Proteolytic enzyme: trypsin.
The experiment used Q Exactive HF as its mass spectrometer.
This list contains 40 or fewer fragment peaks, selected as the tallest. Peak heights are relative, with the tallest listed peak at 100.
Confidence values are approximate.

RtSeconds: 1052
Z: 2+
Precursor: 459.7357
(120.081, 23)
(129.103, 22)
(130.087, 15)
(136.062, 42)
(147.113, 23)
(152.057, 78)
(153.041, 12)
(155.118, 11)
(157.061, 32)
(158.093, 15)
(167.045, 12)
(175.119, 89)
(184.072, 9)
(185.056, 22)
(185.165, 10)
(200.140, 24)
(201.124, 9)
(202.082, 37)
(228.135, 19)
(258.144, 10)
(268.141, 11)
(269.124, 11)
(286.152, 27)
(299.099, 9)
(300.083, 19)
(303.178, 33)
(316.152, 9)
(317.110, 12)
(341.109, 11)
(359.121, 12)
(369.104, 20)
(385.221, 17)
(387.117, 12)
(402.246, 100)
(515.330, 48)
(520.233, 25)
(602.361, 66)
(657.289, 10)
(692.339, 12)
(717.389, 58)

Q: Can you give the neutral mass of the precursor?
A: The expression (m/z − 1.00728) × 2 evaluates to 917.457 Da.

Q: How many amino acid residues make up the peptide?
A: 8 residues in total.

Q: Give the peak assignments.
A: 158.093 (y1-NH3), 175.119 (y1), 184.072 (b2-H2O), 185.056 (b2-NH3), 200.140 (int(VQ-CO)), 201.124 (int(SI)), 202.082 (b2), 228.135 (int(VQ)), 286.152 (y2-NH3), 299.099 (b3-H2O), 300.083 (b3-NH3), 303.178 (y2), 316.152 (int(DSI)), 317.110 (b3), 385.221 (y3-NH3), 387.117 (b4-NH3), 402.246 (y3), 515.330 (y4), 602.361 (y5), 717.389 (y6)

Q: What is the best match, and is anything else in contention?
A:
1) SNDSIVQR 0.99